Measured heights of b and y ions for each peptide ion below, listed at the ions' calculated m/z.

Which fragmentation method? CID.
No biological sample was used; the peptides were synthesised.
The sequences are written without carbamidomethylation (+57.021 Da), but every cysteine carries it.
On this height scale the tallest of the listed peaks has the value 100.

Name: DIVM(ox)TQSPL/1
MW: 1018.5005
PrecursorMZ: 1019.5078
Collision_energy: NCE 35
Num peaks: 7
475.222 4 b4
545.293 5 y5
576.270 8 b5
692.328 8 y6
704.328 13 b6
791.360 100 b7
888.413 1 b8

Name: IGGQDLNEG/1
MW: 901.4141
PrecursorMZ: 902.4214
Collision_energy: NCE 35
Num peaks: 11
319.125 1 y3
356.193 5 b4
432.209 2 y4
471.220 35 b5
547.236 5 y5
584.304 38 b6
675.294 4 y6
698.347 45 b7
732.316 19 y7
789.337 8 y8
827.389 100 b8

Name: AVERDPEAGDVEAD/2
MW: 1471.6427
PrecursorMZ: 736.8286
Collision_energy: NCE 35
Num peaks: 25
300.155 2 b3
334.124 5 y3
433.193 4 y4
456.257 5 b4
520.736 7 b10++
548.220 2 y5
570.270 15 b11++
571.283 13 b5
605.241 10 y6
634.791 64 b12++
651.776 5 y12++
668.336 1 b6
670.310 100 b13++
676.278 12 y7
701.310 2 y13++
797.379 17 b7
868.416 18 b8
902.374 9 y9
925.437 6 b9
1017.401 4 y10
1040.464 16 b10
1139.533 30 b11
1173.502 2 y11
1268.575 9 b12
1302.544 2 y12

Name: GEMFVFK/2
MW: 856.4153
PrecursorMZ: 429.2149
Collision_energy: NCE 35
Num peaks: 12
147.113 5 y1
187.071 30 b2
294.181 13 y2
318.112 6 b3
336.183 9 y5++
393.250 11 y3
400.704 17 y6++
465.180 4 b4
540.318 26 y4
564.249 9 b5
671.359 100 y5
711.317 10 b6

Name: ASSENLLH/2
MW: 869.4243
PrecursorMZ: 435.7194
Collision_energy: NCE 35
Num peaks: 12
156.077 9 y1
159.076 25 b2
269.161 16 y2
313.169 3 y5++
356.685 66 y6++
375.151 6 b4
382.245 16 y3
400.201 25 y7++
496.288 28 y4
625.330 16 y5
712.362 100 y6
799.394 6 y7

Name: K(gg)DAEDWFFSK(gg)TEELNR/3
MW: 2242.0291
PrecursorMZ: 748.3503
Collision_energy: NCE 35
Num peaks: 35
289.162 15 y2
358.172 10 b2
402.246 29 y3
429.209 6 b3
430.183 4 b6++
502.262 26 y7++
503.717 6 b7++
531.289 46 y4
545.778 58 y8++
558.252 10 b4
577.251 9 b8++
619.312 43 y9++
620.767 5 b9++
660.331 56 y5
673.279 30 b5
692.846 13 y10++
761.379 100 y6
785.886 49 y11++
792.360 11 b11++
843.400 12 y12++
856.881 17 b12++
859.358 34 b6
907.921 17 y13++
921.402 24 b13++
943.439 55 y14++
977.945 21 b14++
1000.953 14 y15++
1003.517 18 y7
1006.427 54 b7
1034.966 16 b15++
1090.549 36 y8
1153.495 38 b8
1237.617 14 y9
1240.527 12 b9
1384.686 2 y10

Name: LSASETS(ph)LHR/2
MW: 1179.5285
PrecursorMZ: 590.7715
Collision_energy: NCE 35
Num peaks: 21
175.119 13 y1
201.123 6 b2
272.160 29 b3
312.178 36 y2
347.158 1 y5++
359.193 13 b4
411.679 4 y6++
425.262 16 y3
455.195 32 y7++
488.235 36 b5
490.714 95 y8++
503.716 1 b9++
534.229 100 y9++
693.308 44 y5
756.281 1 b7
822.351 8 y6
869.365 3 b8
909.383 39 y7
980.420 18 y8
1006.424 27 b9
1067.452 3 y9

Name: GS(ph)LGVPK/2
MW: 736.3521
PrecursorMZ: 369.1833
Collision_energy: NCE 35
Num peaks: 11
147.113 4 y1
225.027 4 b2
244.166 100 y2
257.173 1 y5++
340.673 1 y6++
343.234 3 y3
395.133 4 b4
400.255 14 y4
494.201 29 b5
513.340 9 y5
591.254 4 b6

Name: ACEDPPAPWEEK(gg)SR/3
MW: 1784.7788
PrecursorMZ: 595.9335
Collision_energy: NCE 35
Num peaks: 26
232.075 12 b2
252.648 2 y3++
262.151 3 y2
317.169 1 y4++
361.118 8 b3
381.691 2 y5++
474.730 2 y6++
476.145 24 b4
504.289 4 y3
523.257 58 y7++
558.775 10 y8++
573.197 10 b5
607.302 4 y9++
633.331 5 y4
655.828 100 y10++
670.250 4 b6
713.341 27 y11++
741.287 19 b7
762.374 8 y5
777.863 51 y12++
806.341 2 b13++
838.340 1 b8
857.878 4 y13++
948.453 3 y6
1024.419 2 b9
1045.506 8 y7